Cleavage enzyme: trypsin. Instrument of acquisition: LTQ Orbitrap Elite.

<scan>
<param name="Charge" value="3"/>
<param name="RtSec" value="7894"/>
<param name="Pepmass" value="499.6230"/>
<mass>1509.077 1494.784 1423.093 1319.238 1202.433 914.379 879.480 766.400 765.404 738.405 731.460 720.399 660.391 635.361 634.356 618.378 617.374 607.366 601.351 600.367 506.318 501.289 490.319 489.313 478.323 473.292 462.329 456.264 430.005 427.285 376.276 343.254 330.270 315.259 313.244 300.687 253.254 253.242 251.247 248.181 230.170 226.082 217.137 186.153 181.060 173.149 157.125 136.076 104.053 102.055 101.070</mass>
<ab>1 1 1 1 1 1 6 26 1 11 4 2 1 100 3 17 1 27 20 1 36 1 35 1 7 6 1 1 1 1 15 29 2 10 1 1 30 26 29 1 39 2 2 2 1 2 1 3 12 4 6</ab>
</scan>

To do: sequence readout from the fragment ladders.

Charge 3+ and m/z 499.6230 put the neutral mass of the precursor at 1495.847 Da.

Stepping through the y ions from the C-terminus, beginning from water plus a proton (19.018):
y1 376.276: +357.258 = K(+229.16)
y2 490.319: +114.043 = N
y3 618.378: +128.059 = Q
y4 731.460: +113.082 = L/I
End of the y ladder to MH+: 765.39 = an unread stretch

The b series goes from the N-terminus, and its starting value is a proton (1.007):
b1 343.254: +342.247 = L/I with the terminal +229.16
b2 506.318: +163.064 = Y
b3 635.361: +129.043 = E
b4 766.400: +131.039 = M
b5 879.480: +113.080 = L/I
The gap from the last b ion to the whole peptide (MH+, less water) is 599.36, which corresponds to an unread stretch

The matched peptide reads (tmt)-LYEMLQNK(tmt) and has a calculated mass of 1495.847 Da. These steps cannot tell L from I.

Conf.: 99%
Ion assignments: imm. Q = 101.07 | imm. E = 102.06 | imm. M = 104.05 | imm. Y = 136.08 | tag ion = 230.17 | a1 = 315.26 | b1 = 343.25 | y1 = 376.28 | y2-NH3 = 473.29 | a2 = 478.32 | y2 = 490.32 | b2 = 506.32 | y3-H2O = 600.37 | y3-NH3 = 601.35 | a3 = 607.37 | y3 = 618.38 | b3 = 635.36 | y4 = 731.46 | a4 = 738.41 | b4 = 766.40 | b5 = 879.48